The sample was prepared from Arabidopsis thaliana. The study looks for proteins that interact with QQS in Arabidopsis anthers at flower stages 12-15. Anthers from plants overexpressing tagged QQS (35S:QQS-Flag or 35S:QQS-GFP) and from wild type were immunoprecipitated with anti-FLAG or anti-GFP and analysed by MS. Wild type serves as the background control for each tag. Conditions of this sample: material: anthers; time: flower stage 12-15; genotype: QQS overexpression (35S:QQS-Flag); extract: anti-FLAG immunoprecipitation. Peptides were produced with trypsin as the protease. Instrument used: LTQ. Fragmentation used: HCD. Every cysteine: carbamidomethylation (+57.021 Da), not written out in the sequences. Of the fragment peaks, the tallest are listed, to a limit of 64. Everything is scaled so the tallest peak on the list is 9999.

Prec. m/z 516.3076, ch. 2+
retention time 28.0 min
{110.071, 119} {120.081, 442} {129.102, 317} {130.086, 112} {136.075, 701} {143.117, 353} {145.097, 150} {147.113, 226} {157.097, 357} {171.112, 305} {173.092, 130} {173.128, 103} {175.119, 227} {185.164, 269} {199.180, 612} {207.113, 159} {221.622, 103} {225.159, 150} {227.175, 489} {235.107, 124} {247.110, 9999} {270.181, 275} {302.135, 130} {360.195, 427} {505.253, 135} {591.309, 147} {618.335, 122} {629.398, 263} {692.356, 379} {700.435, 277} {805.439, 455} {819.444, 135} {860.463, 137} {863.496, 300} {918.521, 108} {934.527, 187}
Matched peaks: y1+ +R (175.119), y5+ (591.309), y6+ +T (692.356), y7+ +I (805.439), y8+ +L (918.521), b2+ +IL (227.175), a2+ (199.180)
Likeliest peptide: ILITSESLR - 90%
Formula: C45H82N12O15 | Precursor mass error: -1.6 ppm | Share of listed intensity explained: 13% | Cleavages seen: 5 of 8 | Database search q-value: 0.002 | Observed mass: 1030.601 Da | Order not fixed by the main ion series: S5-L8
Probable second peptide in the scan: VAYALAQGLK (2+), giving y1+ (147.113), b2+ (171.112), y6+ (629.398), y7+ (700.435), y8+ (863.496), y9+ (934.527)